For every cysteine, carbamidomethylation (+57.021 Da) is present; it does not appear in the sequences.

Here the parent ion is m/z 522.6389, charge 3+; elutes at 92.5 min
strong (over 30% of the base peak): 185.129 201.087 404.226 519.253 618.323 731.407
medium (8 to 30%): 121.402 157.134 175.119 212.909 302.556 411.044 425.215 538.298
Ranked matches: {"IALPAGAQLIVDTQR": "90%"}
Modifications: none
Molecular formula: C69H120N20O21
Monoisotopic mass: 1564.8937 Da
Mass error: +0.8 ppm
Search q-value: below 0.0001
What each peak is:
175.119  y1
404.226  y3
519.253  y4
618.323  y5
731.407  y6
185.129  b2
157.134  a2
425.215  internal-PAGAQ
538.298  internal-PAGAQL

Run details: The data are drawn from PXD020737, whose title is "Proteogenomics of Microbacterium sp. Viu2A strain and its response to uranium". Origin (species): Microbacterium sp. Experimental condition: strain: Viu2A. Enzyme: trypsin. The spectra were recorded on Q Exactive HF.